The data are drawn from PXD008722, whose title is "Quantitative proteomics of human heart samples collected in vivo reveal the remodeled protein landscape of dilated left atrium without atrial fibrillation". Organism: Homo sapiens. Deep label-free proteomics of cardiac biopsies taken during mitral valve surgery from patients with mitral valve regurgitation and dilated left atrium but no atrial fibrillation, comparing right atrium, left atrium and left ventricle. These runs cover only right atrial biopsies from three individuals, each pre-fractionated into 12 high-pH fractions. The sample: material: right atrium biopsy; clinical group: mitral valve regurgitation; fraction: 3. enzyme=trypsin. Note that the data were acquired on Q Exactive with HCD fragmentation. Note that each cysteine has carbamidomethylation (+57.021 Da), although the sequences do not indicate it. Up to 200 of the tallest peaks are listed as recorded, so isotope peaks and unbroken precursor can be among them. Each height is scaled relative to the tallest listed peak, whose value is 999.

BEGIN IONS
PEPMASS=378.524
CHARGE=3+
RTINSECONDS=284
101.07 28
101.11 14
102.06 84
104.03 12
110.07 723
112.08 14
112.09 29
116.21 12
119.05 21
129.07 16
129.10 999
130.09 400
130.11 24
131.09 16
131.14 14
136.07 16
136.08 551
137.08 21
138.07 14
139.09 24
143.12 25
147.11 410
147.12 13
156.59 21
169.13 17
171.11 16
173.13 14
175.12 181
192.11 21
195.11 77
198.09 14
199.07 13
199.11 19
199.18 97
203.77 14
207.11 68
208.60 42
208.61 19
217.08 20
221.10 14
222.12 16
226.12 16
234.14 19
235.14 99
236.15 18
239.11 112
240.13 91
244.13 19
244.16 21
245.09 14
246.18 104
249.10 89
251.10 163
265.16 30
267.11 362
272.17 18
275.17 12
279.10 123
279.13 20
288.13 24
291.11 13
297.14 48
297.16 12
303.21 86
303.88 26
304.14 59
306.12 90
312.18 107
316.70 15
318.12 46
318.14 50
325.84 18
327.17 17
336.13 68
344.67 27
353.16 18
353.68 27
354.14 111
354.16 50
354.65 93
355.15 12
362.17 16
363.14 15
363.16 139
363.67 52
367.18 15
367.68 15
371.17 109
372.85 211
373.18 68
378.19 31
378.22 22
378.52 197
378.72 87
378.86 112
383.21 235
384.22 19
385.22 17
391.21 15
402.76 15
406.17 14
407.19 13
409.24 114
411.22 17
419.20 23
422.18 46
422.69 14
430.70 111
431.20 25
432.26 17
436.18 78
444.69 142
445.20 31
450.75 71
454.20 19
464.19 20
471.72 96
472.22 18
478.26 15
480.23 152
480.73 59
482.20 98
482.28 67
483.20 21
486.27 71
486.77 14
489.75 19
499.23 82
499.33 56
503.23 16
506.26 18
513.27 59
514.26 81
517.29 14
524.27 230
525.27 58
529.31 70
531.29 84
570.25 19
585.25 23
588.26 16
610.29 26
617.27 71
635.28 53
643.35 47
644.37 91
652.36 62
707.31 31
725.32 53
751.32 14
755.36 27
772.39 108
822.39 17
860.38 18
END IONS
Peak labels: y(1) +K 147.11, y(2) +V 246.18, y(3) +Y 409.24, y(4) +D 524.27, y(5) +K 652.36, b(2) +HE 267.11, b(3) +S 354.14, b(4) +Q 482.20, b(5) +K 610.29, b(6) +D 725.32, b(6) 2+ 363.16, b(7) 2+ +Y 444.69, y(1)-H2O 129.10, y(1)-NH3 130.09, y(4)-H2O 506.26, y(8)-H2O 2+ 489.75, b(2)-H2O 249.10, b(3)-H2O 336.13, b(4)-H2O 464.19, b(5)-NH3 2+ 297.14, b(6)-H2O 707.31, b(6)-H2O 2+ 354.16, b(6)-NH3 2+ 354.65, b(7)-NH3 2+ 436.18, a(2) 239.11, a(4) 454.20, parent 3+ 378.52, int. ES-H2O 199.07, int. ES 217.08, int. KD 244.13, int. DY-CO 251.10, int. DY 279.10, int. KDY 407.19, Imm-Q 101.07, Imm-K 101.11, Imm-E 102.06, Imm-H 110.07, Imm-Y 136.08, y(1)-H2O M+1 130.11, y(1)-NH3 M+1 131.09, Imm-Y M+1 137.08, b(6)-NH3 2+ M+1 355.15, b(6) 2+ M+1 363.67, parent 3+ M+1 378.86, b(7) 2+ M+1 445.20, b(4) M+1 483.20, y(4) M+1 525.27
Sequences that fit:
1. HESQKDYVK, probability 99%
Mods: none | Monoisotopic mass: 1132.5513 Da | From protein: Src substrate cortactin (CTTN, Q14247) | Position in protein: 222-230 | Observed mass: 1132.550 Da | Residues whose order the peaks leave open: H1-E2